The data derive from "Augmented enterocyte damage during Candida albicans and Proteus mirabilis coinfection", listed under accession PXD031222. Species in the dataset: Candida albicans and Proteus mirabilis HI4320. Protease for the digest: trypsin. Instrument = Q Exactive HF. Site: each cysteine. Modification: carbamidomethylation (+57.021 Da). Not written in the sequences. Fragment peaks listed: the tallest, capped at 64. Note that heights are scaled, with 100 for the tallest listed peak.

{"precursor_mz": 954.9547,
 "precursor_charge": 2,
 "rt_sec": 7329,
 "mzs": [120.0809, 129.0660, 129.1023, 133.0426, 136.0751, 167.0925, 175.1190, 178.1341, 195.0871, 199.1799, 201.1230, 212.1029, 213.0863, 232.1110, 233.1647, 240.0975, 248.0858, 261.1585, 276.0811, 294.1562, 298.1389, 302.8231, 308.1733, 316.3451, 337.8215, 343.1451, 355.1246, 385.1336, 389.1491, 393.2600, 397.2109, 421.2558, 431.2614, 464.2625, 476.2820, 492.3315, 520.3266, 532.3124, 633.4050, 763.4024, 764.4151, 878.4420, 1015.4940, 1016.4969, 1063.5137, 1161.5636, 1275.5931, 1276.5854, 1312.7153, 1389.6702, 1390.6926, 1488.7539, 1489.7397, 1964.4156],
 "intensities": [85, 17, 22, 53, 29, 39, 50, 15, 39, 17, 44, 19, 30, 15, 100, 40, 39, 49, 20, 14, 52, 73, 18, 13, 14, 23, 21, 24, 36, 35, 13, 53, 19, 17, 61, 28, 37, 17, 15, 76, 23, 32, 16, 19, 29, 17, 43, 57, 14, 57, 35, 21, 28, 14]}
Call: DLCVTFGTPDGDVTAVNK - probable
Modifications: only the fixed ones | Molecular formula: C81H129N21O30S | Calculated monoisotopic mass: 1907.8935 Da | Mass error: +0.7 ppm | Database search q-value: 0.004 | Precursor neutral mass: 1907.895 Da
Annotated peaks:
Imm-F	120.0809
y1-H2O	129.1023
Imm-C(cam)	133.0426
a2	201.1230
y2	261.1585
b3	389.1491
y4	431.2614
y5	532.3124
y10	1015.4940
y10 isotope	1016.4969
Likely also present: LLGHVIDDEQVVDSLTR (2+, m/z 955.00): y1 175.1190, b4 421.2558, y4 476.2820, b5 520.3266, b6 633.4050, y13 1488.7539